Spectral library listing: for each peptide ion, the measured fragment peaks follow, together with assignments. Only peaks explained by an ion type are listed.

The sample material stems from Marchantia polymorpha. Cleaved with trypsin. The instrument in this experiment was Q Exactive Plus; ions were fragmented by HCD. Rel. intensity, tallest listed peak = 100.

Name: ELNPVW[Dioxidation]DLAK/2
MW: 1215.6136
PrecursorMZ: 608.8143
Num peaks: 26
102.055 25 a1
129.102 36 y1-18
130.086 15 y1-17
147.112 42 y1
169.133 24 internal PV-28
197.128 59 internal PV
201.123 19 y2-17
215.138 100 a2
218.150 19 y2
225.123 32 b2-18
228.134 11 internal LN
229.118 8 internal DL
243.133 38 b2
331.234 9 y3
339.166 33 b3-18
357.176 10 b3
421.721 13 y7-18^2
430.727 41 y7^2
446.262 26 y4
646.320 27 y5-18
664.327 18 y5
763.390 13 y6
842.439 22 y7-18
860.448 63 y7
956.483 8 y8-18
974.482 18 y8
P(correct): 90%

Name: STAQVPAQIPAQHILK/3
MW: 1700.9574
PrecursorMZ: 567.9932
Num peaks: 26
101.071 19 Q immonium
129.102 15 y1-18
130.086 7 y1-17
147.112 17 y1
161.092 18 a2
171.076 21 b2-18
189.086 20 b2
242.113 15 b3-18
260.196 8 y2
297.155 59 internal PAQ
299.170 6 internal AQV
388.180 12 b4
403.746 26 y7^2
410.240 14 internal PAQI
434.214 11 internal PAQH
487.251 14 b5
510.339 8 y4
547.297 19 internal PAQHI
608.362 25 y11^2
657.895 8 y12^2
660.379 13 internal PAQHIL
709.429 6 y6
783.393 6 b8
806.486 100 y7
919.568 10 y8
1215.713 16 y11
P(correct): 99%

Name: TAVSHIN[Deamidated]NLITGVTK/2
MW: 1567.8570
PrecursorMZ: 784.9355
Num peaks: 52
110.071 24 H immonium
129.102 29 y1-18
130.086 11 y1-17
145.097 12 a2
147.112 33 y1
173.091 44 b2
187.107 9 internal VS
197.103 5 internal SH-28
223.155 7 internal HI-28
225.097 28 internal SH
230.150 17 y2-18
248.160 68 y2
251.150 10 internal HI
258.145 7 internal AVS
272.159 17 b3
324.165 6 internal VSH
338.180 14 internal SHI
341.180 7 b4-18
343.162 5 internal IN[Deamidated]N
347.228 7 y3
359.193 11 b4
404.249 24 y4
453.208 7 internal SHIN[Deamidated]
468.255 21 a5
478.239 27 b5-18
496.250 55 b5
505.296 49 y5
574.309 5 b11-18^2
581.339 12 a6
583.318 5 b11^2
591.328 8 b6-18
605.841 49 y11^2
609.333 51 b6
618.382 11 y6
640.352 8 y12-18^2
649.357 60 y12^2
689.885 6 y13-18^2
698.891 32 y13^2
724.365 17 b7
775.936 24 precursor-18^2
776.428 25 precursor-17^2
838.398 10 b8
845.511 26 y8
951.485 22 b9
960.534 100 y9
1064.573 23 b10
1073.617 56 y10
1165.626 6 b11
1210.675 20 y11
1222.638 14 b12
1297.705 24 y12
1321.707 19 b13
P(correct): 98%